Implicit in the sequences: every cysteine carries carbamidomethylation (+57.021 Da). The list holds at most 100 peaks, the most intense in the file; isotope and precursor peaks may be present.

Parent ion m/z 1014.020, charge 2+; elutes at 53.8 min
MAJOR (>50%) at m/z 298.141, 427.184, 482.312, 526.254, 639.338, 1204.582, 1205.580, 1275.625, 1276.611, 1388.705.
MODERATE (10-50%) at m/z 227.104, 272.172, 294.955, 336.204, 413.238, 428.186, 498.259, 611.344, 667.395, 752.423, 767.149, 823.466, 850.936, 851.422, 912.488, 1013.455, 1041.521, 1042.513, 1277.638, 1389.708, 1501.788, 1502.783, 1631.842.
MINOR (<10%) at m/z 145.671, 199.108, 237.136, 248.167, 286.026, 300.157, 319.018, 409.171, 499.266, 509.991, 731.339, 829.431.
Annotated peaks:
mz,ion
272.172,y(2) +PR
482.312,y(4) +PL
667.395,y(6) +GQ
912.488,y(8) +MN
1041.521,y(9) +E
1204.582,y(10) +Y
1275.625,y(11) +A
1388.705,y(12) +L
1501.788,y(13) +L
227.104,b(2) +PE
298.141,b(3) +A
427.184,b(4) +E
526.254,b(5) +V
639.338,b(6) +L
752.423,b(7) +L
823.466,b(8) +A
409.171,b(4)-H2O
199.108,a(2)
498.259,a(5)
611.344,a(6)
300.157,int(AEV)
413.238,int(AEVL)
428.186,b(4) isotope
499.266,a(5) isotope
1205.580,y(10) isotope
1389.708,y(12) isotope
1502.783,y(13) isotope
Match: PEAEVLLAYEMNGQPLPR [0.99]
Explained intensity: 79%; Backbone bonds with an ion: 12 of 17; Protein: Sulfite oxidase, mitochondrial (SUOX, P51687); Protein's organism: Homo sapiens; Order not fixed by the main ion series: P1-E2, M11-N12, G13-Q14, P15-L16, P17-R18

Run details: Material from Homo sapiens was analysed. The method of fragmentation was HCD.